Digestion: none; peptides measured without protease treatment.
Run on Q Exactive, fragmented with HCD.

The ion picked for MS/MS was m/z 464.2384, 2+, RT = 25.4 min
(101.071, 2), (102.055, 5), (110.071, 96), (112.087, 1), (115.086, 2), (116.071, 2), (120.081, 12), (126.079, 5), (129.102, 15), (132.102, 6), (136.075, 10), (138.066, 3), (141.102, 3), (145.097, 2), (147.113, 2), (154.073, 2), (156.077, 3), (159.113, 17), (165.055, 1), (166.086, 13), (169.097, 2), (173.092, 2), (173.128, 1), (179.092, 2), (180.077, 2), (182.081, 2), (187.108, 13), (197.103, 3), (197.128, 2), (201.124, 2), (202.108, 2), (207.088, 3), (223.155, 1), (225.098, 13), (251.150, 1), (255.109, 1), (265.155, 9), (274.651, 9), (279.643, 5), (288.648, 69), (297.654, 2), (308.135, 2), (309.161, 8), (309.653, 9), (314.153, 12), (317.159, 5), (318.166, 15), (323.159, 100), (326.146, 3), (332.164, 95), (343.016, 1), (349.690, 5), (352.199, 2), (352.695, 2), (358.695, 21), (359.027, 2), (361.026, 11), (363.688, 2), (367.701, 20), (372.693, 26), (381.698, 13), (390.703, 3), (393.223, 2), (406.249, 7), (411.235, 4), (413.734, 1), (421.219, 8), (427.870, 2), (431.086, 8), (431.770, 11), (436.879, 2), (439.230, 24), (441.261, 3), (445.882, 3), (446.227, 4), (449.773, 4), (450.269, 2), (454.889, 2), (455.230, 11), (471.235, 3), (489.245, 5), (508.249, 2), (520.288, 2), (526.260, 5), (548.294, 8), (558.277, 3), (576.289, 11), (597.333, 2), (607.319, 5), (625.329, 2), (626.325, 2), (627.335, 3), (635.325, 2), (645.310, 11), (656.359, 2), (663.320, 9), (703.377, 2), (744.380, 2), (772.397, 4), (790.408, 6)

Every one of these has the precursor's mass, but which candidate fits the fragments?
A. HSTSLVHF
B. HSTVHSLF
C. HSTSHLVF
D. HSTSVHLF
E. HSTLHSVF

Option: E; peptide: HSTLHSVF. Count of matched b and y ions: 9 for A, 7 for B, 10 for C, 7 for D and 13 for E.

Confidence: almost certain
Identified fragments: {"323.159": "b6-H2O^2", "110.071": "imm. H", "332.164": "b6^2", "288.648": "b5^2", "372.693": "b7-H2O^2", "439.230": "b4", "159.113": "int. SV-CO", "381.698": "b7^2", "166.086": "y1", "187.108": "int. SV", "225.098": "b2", "120.081": "imm. F", "645.310": "b6-H2O", "455.230": "p-H2O^2", "576.289": "b5", "663.320": "b6", "265.155": "y2", "421.219": "b4-H2O", "548.294": "a5", "790.408": "y7", "489.245": "y4", "279.643": "b5-H2O^2", "411.235": "a4", "772.397": "y7-H2O", "207.088": "b2-H2O", "197.103": "a2", "558.277": "b5-H2O", "326.146": "b3", "471.235": "y4-H2O", "308.135": "b3-H2O", "169.097": "int. SV-H2O", "352.199": "int. TLH", "744.380": "b7-H2O", "635.325": "a6", "703.377": "y6", "251.150": "int. LH", "223.155": "int. LH-CO"}